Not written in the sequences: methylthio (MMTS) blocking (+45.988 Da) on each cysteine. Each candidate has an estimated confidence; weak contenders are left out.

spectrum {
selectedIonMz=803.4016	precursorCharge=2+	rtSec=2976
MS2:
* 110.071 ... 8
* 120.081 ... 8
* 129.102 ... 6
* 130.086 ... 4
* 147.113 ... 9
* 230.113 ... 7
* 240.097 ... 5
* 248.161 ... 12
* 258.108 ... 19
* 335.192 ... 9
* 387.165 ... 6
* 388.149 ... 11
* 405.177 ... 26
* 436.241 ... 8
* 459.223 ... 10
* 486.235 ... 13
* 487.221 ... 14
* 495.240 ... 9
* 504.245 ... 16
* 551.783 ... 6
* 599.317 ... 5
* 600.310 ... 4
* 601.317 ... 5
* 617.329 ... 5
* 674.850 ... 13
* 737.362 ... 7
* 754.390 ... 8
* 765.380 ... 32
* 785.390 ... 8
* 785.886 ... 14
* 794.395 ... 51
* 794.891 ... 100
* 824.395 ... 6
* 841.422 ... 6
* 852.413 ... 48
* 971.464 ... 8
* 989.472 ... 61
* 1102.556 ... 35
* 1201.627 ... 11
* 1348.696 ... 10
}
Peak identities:
mz,ion
147.113,y1
248.161,y2
335.192,y3
436.241,y4
765.380,y7
852.413,y8
989.472,y9
495.240,y9++
1102.556,y10
551.783,y10++
1201.627,y11
601.317,y11++
1348.696,y12
674.850,y12++
258.108,b2
405.177,b3
504.245,b4
617.329,b5
754.390,b6
841.422,b7
129.102,y1-H2O
130.086,y1-NH3
971.464,y9-H2O
240.097,b2-H2O
387.165,b3-H2O
388.149,b3-NH3
486.235,b4-H2O
487.221,b4-NH3
599.317,b5-H2O
737.362,b6-NH3
824.395,b7-NH3
230.113,a2
794.395,parent-H2O++
794.891,parent-NH3++
110.071,imm(H)
120.081,imm(F)
Call: QEFVIHSPTMTSTK [near certain, 99%]
Modifications: none; Theoretical neutral mass: 1604.7868 Da; Mass error: +1.1 ppm; Bonds covered: 10 of 13; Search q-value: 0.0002; Taxon: Rattus norvegicus; Order not shown by the fragments: Q1-E2, P8-M10

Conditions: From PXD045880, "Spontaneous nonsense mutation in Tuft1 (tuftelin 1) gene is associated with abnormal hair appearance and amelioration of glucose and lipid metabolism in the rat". The sample analysed here came from Rattus norvegicus. The sample: strain: BXH6 recombinant inbred; material: liver; genotype: wild type. Peptides were generated by digestion with trypsin. MS2 spectra: HCD, acquired on Orbitrap Exploris 480.